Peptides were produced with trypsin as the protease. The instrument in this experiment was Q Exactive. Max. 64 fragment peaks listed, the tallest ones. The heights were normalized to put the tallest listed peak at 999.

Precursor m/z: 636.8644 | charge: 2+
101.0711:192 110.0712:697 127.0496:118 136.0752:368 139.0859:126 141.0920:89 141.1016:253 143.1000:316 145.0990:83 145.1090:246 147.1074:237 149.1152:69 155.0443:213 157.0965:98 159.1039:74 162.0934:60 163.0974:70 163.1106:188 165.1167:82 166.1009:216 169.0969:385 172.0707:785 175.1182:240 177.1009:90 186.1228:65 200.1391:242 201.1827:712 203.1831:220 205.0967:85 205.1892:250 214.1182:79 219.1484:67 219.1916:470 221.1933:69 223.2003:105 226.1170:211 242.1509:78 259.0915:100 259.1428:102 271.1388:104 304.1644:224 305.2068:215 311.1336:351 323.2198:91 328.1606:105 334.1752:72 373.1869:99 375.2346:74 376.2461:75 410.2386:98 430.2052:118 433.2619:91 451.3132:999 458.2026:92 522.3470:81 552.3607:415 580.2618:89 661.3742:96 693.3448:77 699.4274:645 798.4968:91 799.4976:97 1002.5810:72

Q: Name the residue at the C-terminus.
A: Lysine, symbol K.

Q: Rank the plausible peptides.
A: GNVGFVFTK[iTRAQ8plex]
ID confidence: firm

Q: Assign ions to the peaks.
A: 155.0443 (b2-NH3) | 172.0707 (b2) | 271.1388 (b3) | 304.1644 (internal VGF) | 311.1336 (b4-NH3) | 328.1606 (b4) | 451.3132 (y1) | 458.2026 (b5-NH3) | 552.3607 (y2) | 699.4274 (y3) | 798.4968 (y4) | 1002.5810 (y6)

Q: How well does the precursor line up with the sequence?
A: The theoretical m/z is 636.8663, which gives an error of -3.0 ppm.

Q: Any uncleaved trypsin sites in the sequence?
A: None were missed.

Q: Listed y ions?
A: y1, y2, y3, y4 and y6.

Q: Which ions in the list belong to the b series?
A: b2, b3 and b4.